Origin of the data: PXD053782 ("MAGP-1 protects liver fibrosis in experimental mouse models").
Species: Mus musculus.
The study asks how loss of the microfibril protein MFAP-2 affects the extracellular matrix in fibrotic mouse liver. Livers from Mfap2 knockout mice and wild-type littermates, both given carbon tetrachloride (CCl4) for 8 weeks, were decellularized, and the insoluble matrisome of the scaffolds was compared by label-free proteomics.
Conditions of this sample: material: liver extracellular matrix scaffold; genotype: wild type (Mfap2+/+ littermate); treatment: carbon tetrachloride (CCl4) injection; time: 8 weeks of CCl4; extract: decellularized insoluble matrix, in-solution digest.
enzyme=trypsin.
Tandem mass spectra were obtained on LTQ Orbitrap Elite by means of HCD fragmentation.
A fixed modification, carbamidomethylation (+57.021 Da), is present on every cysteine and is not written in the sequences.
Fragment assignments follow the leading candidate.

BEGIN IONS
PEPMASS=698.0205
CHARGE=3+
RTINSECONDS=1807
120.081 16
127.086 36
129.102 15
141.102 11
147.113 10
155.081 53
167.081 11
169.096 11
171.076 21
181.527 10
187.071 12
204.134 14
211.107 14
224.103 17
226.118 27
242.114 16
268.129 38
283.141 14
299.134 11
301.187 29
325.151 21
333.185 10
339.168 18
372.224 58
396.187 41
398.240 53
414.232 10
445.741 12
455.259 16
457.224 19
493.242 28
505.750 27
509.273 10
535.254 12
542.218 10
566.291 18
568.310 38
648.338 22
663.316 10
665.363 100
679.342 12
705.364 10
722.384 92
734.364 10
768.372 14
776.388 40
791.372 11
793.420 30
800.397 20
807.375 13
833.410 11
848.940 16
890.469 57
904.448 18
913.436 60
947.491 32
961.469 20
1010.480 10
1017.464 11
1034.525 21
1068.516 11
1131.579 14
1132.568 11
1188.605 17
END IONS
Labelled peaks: 147.11 y1 | 204.13 y2 | 301.19 y3 | 398.24 y4 | 455.26 y5 | 568.31 y6 | 665.36 y7 | 333.19 y7++ | 722.38 y8 | 793.42 y9 | 890.47 y10 | 445.74 y10++ | 947.49 y11 | 1034.53 y12 | 1131.58 y13 | 566.29 y13++ | 1188.61 y14 | 800.40 y18++ | 848.94 y19++ | 226.12 b3 | 339.17 b4 | 396.19 b5 | 493.24 b6 | 663.32 b8 | 776.39 b9 | 904.45 b10 | 961.47 b11 | 129.10 y1-H2O | 648.34 y7-NH3 | 705.36 y8-NH3 | 127.09 int. GP-CO | 141.10 int. PA-CO | 155.08 int. GP | 169.10 int. PA | 171.08 int. P(ox)G | 211.11 int. PP(ox) | 224.10 int. GPS-H2O | 242.11 int. GPS | 268.13 int. GPP(ox) | 283.14 int. QGP | 299.13 int. GPSG | 325.15 int. GPP(ox)G | 509.27 int. PP(ox)GLQ | 535.25 int. PP(ox)GPP(ox)G
Candidate: AGPP(ox)GPP(ox)GLQGPSGPAGPP(ox)GPPGK
How sure: 55%
Other contenders: AGP(ox)PGPP(ox)GLQGPSGPAGPP(ox)GPPGK - 10%; something unlisted - 35%
The fragments leave the site open.